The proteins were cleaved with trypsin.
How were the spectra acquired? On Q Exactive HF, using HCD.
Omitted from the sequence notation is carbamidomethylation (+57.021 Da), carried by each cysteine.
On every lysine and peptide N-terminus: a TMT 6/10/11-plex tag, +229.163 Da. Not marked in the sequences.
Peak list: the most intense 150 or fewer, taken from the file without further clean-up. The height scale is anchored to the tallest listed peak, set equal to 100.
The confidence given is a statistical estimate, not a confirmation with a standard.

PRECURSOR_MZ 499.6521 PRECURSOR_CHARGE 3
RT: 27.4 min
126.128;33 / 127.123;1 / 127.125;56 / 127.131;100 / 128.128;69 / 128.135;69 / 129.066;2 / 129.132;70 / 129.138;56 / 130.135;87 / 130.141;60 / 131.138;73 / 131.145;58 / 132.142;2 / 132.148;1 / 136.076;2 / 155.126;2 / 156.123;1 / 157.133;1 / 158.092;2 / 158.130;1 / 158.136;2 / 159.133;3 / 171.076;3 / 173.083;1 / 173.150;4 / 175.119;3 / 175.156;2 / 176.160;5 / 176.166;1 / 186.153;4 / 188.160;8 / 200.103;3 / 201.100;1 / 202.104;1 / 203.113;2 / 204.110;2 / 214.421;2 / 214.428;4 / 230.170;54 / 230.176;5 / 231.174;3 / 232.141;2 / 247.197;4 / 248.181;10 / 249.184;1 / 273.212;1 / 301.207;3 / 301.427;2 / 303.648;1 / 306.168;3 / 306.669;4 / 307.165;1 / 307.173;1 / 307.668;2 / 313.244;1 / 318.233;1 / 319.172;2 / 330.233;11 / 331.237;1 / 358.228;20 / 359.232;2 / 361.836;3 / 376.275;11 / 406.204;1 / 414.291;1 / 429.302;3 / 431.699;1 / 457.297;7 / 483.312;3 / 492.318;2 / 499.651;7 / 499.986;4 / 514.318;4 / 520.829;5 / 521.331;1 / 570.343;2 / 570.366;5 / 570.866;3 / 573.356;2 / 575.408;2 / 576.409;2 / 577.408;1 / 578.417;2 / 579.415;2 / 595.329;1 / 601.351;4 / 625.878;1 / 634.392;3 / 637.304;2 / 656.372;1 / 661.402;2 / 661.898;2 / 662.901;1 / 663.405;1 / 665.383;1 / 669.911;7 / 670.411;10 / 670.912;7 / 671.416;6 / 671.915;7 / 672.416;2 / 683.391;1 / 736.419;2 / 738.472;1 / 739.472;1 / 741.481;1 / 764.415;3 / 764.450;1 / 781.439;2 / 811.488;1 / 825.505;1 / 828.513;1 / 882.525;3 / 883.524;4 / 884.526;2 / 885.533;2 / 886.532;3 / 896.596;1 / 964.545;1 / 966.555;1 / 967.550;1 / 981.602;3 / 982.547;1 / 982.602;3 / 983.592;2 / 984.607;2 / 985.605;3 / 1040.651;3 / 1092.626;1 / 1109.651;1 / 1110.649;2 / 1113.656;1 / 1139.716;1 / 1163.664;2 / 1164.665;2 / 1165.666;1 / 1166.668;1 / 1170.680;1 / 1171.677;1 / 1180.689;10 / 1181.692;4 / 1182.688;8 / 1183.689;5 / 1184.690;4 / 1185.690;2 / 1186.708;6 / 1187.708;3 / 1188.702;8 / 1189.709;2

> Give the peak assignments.
tag reporter	126.128
tag reporter	127.123
tag reporter	127.125
tag reporter	127.131
tag reporter	128.128
tag reporter	128.135
tag reporter	129.132
tag reporter	129.138
tag reporter	130.135
tag reporter	130.141
tag reporter	131.138
tag reporter	131.145
tag reporter isotope	132.142
tag reporter isotope	132.148
imm Y	136.076
intact tag	230.170
intact tag isotope	231.174
a1	330.233
a1 isotope	331.237
b1	358.228
b1 isotope	359.232
y1	376.275
a2	429.302
b2	457.297
y4-H2O²⁺	483.312
y4²⁺	492.318
precursor³⁺	499.651
precursor³⁺ isotope	499.986
b3	514.318
y5²⁺	520.829
y5²⁺ isotope	521.331
y6²⁺	570.366
y6²⁺ isotope	570.866
a4	573.356
b4	601.351
internal-GSYK	665.383
a5	736.419
b5	764.415
y3	896.596
y5	1040.651
y6	1139.716

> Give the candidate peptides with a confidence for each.
QVGSYKK
Match confidence: high, 99%
Close rivals: none in contention